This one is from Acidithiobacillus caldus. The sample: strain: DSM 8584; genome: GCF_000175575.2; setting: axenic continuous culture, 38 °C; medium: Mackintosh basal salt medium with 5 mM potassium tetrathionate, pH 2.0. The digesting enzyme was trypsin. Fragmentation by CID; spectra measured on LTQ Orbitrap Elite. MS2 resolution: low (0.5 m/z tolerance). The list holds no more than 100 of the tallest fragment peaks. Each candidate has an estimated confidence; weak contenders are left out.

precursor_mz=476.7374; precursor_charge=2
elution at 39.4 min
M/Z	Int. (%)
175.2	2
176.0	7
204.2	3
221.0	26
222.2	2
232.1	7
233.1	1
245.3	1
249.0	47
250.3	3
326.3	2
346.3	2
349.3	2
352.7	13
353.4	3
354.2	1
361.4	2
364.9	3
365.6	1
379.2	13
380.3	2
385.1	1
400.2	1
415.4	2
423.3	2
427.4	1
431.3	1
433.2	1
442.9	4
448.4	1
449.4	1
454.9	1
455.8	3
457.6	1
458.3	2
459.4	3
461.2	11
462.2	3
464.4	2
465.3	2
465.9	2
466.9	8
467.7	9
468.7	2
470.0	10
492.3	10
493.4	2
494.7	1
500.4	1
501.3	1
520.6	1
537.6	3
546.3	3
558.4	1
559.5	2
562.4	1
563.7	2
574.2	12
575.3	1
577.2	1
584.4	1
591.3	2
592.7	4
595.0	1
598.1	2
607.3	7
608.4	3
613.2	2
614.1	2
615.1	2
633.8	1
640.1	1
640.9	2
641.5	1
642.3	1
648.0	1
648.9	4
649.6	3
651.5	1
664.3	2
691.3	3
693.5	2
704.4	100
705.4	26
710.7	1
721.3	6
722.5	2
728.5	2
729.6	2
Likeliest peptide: [Gln->pyro-Glu]-QHPDLFGR (firm)
Modifications: cyclisation to pyroglutamate on the N-terminus
Chemical formula: C43H61N13O12
Calculated monoisotopic mass: 951.4563 Da
Precursor error: +4.2 ppm
Bonds covered: 5 of 7
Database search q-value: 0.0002
Species: Acidithiobacillus caldus
Measured neutral mass: 951.460 Da
Assignments: a2 (221.0), b2 (249.0), y6++ (352.7), y3 (379.2), y3 13C (380.3), b4 (461.2), b4 13C (462.2), precursor-H2O++ (467.7), y4 (492.3), y4 13C (493.4), b5 (574.2), b5 13C (575.3), y5 (607.3), y5 13C (608.4), y6 (704.4), y6 13C (705.4), b6 (721.3), b6 13C (722.5)